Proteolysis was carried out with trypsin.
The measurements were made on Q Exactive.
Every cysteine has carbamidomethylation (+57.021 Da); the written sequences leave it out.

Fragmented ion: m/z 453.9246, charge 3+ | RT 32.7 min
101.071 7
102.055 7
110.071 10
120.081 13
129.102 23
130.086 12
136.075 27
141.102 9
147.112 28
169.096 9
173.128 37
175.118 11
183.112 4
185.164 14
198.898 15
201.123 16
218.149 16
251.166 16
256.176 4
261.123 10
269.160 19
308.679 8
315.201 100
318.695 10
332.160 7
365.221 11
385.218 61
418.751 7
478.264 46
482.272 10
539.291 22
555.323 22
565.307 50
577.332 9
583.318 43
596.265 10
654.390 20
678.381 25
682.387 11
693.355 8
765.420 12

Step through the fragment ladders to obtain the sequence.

The precursor sits at m/z 453.9246 with charge 3+, so the neutral mass is 1358.752 Da.

y series, read from the C-terminus, starting from water plus a proton (19.018):
y1 147.112: +128.094 = K
y2 218.149: +71.037 = A
y3 315.201: +97.052 = P
y4 478.264: +163.063 = Y
y5 577.332: +99.068 = V
y6 678.381: +101.049 = T
Going from the last y ion to the whole peptide (MH+): 681.38 = a stretch that the mass alone does not identify

Reading from the N-terminal end, the b series starts at a proton (1.007):
b2 256.176: +255.169 = a gap that fits R + V (order open)
b3 385.218: +129.042 = E
b4 482.272: +97.054 = P
b5 583.318: +101.046 = T
b6 682.387: +99.069 = V

These singly charged ions give only part of the sequence: [255.169]EPTVTVYPAK.

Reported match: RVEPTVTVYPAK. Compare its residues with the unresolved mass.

RV weighs 255.170, for the gap of 255.169.
Calculated mass 1358.756 Da; observed 1358.752 Da.

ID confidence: 0.99
Fragment assignments: 102.055 = imm. E | 120.081 = b2-NH3++ | 129.102 = y1-H2O | 130.086 = y1-NH3 | 136.075 = imm. Y | 141.102 = internal PA-CO | 147.112 = y1 | 169.096 = internal PA | 201.123 = y2-NH3 | 218.149 = y2 | 256.176 = b2 | 261.123 = internal YP | 315.201 = y3 | 332.160 = internal YPA | 385.218 = b3 | 478.264 = y4 | 482.272 = b4 | 555.323 = a5 | 565.307 = b5-H2O | 577.332 = y5 | 583.318 = b5 | 654.390 = a6 | 678.381 = y6 | 682.387 = b6 | 765.420 = b7-H2O